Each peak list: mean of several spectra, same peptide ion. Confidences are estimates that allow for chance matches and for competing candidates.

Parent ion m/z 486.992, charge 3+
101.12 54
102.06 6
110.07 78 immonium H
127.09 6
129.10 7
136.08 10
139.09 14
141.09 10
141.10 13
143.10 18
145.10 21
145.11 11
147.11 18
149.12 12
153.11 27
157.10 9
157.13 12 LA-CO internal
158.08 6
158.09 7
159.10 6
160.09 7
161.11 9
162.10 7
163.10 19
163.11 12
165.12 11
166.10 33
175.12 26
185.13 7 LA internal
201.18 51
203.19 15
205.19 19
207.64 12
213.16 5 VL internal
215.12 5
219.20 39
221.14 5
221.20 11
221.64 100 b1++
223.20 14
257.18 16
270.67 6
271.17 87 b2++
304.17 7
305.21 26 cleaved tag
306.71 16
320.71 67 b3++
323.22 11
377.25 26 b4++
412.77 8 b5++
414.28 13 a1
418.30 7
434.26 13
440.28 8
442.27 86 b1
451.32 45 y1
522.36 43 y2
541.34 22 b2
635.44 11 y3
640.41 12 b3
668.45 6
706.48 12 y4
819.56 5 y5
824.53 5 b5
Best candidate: [iTRAQ8plex]-HVVLAIAK[iTRAQ8plex] 0.99
Chemical formula: C54[13C]14H119N17[15N]2O15
Backbone bonds with an ion: 7 of 7

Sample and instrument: The sample was prepared from Escherichia coli. MS/MS fragmentation: HCD.